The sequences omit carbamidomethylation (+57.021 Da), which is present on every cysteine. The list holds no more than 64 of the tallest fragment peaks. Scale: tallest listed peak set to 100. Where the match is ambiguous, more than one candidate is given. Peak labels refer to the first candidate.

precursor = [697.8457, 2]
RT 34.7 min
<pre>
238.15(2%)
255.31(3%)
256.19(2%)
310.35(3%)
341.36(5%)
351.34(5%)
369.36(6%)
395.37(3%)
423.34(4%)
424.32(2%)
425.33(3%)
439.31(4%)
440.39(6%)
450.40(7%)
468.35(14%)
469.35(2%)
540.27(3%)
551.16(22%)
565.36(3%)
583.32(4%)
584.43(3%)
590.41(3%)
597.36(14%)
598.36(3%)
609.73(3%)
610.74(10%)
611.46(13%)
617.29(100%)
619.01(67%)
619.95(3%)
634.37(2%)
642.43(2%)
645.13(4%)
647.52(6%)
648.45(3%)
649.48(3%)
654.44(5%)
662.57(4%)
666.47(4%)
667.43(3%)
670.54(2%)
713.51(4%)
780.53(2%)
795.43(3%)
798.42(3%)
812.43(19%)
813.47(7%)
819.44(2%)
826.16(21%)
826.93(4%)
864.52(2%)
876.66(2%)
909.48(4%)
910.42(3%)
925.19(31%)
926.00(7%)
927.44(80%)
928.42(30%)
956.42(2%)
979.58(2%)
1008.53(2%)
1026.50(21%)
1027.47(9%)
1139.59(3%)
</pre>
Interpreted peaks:
439.31 → y3 +YTR
540.27 → y4 +T
597.36 → y5 +G
812.43 → y7 +QS
927.44 → y8 +D
1026.50 → y9 +V
1139.59 → y10 +L
619.01 → y11++ +P
256.19 → b3 +TGP
369.36 → b4 +L
468.35 → b5 +V
583.32 → b6 +D
798.42 → b8 +QS
956.42 → b10 +GT
795.43 → y7-NH3
909.48 → y8-H2O
1008.53 → y9-H2O
238.15 → b3-H2O
351.34 → b4-H2O
450.40 → b5-H2O
565.36 → b6-H2O
440.39 → a5
469.35 → b5 isotope
598.36 → y5 isotope
813.47 → y7 isotope
928.42 → y8 isotope
1027.47 → y9 isotope
Proposed sequence: TGPLVDQSGTYTR (99%)
Modifications: none
Elemental formula: C59H95N17O22
Precursor mass error: -5.0 ppm
Bonds covered: 8 of 12
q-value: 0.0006
Protein: Cytochrome C (PP_1659, Q88MB5)
Protein positions: 146-158
Measured neutral mass: 1393.677 Da
Order not fixed by the main ion series: T1-G2, Q7-S8, Y11-R13

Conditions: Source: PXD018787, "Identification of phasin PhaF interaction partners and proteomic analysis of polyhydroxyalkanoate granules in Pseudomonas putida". Origin (species): Pseudomonas putida KT2440. Pull-down eluates or isolated PHA granules run briefly on SDS-PAGE, two gel slices trypsin-digested; nanoLC on Acclaim PepMap C18 (110 min gradient), LTQ-Orbitrap Velos positive mode, top-15 CID. Conditions of this sample: strain: KT2440; material: PHA granules; medium: M63 nitrogen-limited minimal medium with 15 mM sodium octanoate; time: 24 hours; extract: sucrose gradient granule isolation. Cleaved with trypsin. The fragmentation method was CID, and the measurements were made on LTQ Orbitrap Velos. Low-resolution MS/MS; allow 0.5 m/z on fragment masses.